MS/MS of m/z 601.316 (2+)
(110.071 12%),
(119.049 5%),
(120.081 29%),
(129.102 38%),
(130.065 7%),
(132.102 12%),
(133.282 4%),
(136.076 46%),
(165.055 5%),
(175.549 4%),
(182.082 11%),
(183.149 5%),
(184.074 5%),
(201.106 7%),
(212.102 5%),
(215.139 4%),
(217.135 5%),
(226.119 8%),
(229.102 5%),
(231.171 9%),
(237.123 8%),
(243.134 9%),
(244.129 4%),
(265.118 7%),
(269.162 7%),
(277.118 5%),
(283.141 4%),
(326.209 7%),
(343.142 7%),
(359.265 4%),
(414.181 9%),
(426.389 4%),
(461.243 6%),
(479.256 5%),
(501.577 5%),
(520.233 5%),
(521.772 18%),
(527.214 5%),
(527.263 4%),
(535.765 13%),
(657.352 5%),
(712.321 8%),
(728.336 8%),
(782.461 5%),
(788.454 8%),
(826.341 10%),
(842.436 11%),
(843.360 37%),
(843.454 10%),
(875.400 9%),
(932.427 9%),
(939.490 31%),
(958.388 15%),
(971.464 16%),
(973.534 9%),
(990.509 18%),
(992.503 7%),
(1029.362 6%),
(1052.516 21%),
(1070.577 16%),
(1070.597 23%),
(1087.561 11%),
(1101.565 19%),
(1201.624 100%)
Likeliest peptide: MPNASNLDKVL
ID confidence: firm, 99%
Chemical formula: C51H88N14O17S; Theoretical neutral mass: 1200.6173 Da; Share of listed intensity explained: 39%; Protein match: Extended synaptotagmin-2 (ESYT2, A0FGR8); Protein positions: 509-519; Species: Homo sapiens; Order not fixed by the main ion series: S5-L7
Peak labels: 1201.624 (precursor), 843.360 (b8), 1052.516 (b10-H2O), 1070.577 (y10), 971.464 (b9), 535.765 (b10++), 132.102 (y1), 826.341 (b8-NH3), 973.534 (y9), 414.181 (b4), 231.171 (y2), 788.454 (y7), 728.336 (b7), 201.106 (a2), 343.142 (b3), 229.102 (b2), 283.141 (int PNA), 359.265 (y3), 527.263 (b10-NH3++)

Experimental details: Biological source: Homo sapiens. Experimental condition: material: primary tumor tissue (large intestine); clinical group: colorectal adenocarcinoma; extract: HLA class I peptides (W6/32 immunoprecipitation). These are peptides measured without any protease digest. The measurements were made on Orbitrap Ascend.